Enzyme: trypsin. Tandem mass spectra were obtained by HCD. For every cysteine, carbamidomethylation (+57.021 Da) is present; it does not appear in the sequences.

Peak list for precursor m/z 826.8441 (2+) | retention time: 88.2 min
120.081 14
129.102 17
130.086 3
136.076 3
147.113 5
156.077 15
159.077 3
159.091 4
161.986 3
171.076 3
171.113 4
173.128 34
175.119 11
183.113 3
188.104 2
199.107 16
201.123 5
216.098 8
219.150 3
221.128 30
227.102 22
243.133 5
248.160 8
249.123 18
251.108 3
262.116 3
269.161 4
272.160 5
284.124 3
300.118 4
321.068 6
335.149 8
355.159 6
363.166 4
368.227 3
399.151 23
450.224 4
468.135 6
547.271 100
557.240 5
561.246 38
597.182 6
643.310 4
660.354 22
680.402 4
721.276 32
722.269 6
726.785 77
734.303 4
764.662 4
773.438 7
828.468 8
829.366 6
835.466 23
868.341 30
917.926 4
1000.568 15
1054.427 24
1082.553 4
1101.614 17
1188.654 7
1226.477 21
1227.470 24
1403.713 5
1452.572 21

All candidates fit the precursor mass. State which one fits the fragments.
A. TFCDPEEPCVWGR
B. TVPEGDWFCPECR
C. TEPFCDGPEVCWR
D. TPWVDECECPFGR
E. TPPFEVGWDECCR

Option: B; peptide: TVPEGDWFCPECR.

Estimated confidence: secure
Peaks accounted for:
| m/z | ion |
|---|---|
| 726.785 | y11++ |
| 561.246 | y4 |
| 173.128 | a2 |
| 721.276 | y5 |
| 868.341 | y6 |
| 1227.470 | y9 isotope |
| 1054.427 | y7 |
| 399.151 | internal-PEGD |
| 1226.477 | y9 |
| 1452.572 | y11 |
| 120.081 | imm F |
| 175.119 | y1 |
| 335.149 | y2 |
| 201.123 | b2 |
| 159.091 | imm W |
| 284.124 | internal-PEG |
| 183.113 | b2-H2O |